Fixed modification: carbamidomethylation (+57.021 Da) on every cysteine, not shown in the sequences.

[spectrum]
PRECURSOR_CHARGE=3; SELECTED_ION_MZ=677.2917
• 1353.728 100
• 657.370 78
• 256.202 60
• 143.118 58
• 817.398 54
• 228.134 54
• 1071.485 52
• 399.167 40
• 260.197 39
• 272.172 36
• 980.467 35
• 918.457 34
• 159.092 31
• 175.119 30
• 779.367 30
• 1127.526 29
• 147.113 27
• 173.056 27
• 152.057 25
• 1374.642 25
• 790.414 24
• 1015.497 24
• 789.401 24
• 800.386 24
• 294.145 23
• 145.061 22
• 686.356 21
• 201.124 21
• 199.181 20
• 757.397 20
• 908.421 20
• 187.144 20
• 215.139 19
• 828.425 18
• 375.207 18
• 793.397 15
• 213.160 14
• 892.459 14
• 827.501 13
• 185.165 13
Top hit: DGSGDSHPDFPEDADIDLK (90%)
PTMs: none; Elemental formula: C85H124N22O36; Calculated mass: 2028.8549 Da; Matched intensity: 15%; Backbone bonds with an ion: 6 of 18; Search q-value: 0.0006; Organism: Mus musculus; Measured neutral mass: 2028.853 Da; Stretches of unproven order: D1-G2, S3-H7, P8-F10, P11-E12, D13-D17
Peak identities:
260.20  y2
147.11  y1
173.06  b2
1374.64  y12
1015.50  y9
789.40  y7
145.06  a2

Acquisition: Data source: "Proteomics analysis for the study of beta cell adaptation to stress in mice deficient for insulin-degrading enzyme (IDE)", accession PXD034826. The biological material was derived from Mus musculus. Conditions of this sample: strain: NOD; material: pancreatic islets. Enzyme: trypsin. Acquisition instrument: timsTOF. Fragment peaks have been charge-reduced to 1+ wherever their charge could be determined.